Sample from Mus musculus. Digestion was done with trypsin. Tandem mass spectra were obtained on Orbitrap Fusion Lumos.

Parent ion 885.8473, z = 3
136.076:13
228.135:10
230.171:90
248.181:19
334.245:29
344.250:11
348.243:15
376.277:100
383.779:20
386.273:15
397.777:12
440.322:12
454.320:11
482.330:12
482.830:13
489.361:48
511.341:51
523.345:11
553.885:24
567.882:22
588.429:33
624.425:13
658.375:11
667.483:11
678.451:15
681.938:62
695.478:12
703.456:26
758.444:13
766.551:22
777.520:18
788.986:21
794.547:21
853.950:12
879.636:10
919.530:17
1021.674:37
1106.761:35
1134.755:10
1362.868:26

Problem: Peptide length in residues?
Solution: 20 residues long.

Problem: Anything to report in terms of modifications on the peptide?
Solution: Yes, as follows: a TMT 6/10/11-plex tag on the N-terminus, carbamidomethylation on C14 and a TMT 6/10/11-plex tag on K20.

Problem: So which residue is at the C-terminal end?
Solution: K = lysine.

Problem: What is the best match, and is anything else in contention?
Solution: (tmt)-RLPVVIGGLLDVDC(cam)SEDVIK(tmt)
Certainty: near certain, 99%
Next best: -

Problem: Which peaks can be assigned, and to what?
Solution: 376.277 -> y1 +K(tmt); 489.361 -> y2 +I; 588.429 -> y3 +V; 703.456 -> y4 +D; 919.530 -> y6 +SE; 386.273 -> b1 +(tmt)-R; 695.478 -> b4 +LPV; 348.243 -> b4++; 794.547 -> b5 +V; 397.777 -> b5++; 454.320 -> b6++ +I; 482.830 -> b7++ +G; 1021.674 -> b8 +G; 511.341 -> b8++; 1134.755 -> b9 +L; 567.882 -> b9++; 624.425 -> b10++ +L; 1362.868 -> b11 +D; 681.938 -> b11++; 788.986 -> b13++ +VD; 482.330 -> b2-NH3; 678.451 -> b4-NH3; 777.520 -> b5-NH3; 667.483 -> a4; 766.551 -> a5; 1106.761 -> a9; 228.135 -> internal-IGG; 230.171 -> whole tag

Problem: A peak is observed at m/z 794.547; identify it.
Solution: mz=794.547; ion=b5; description=the first 5 residues (RLPVV), charge 1+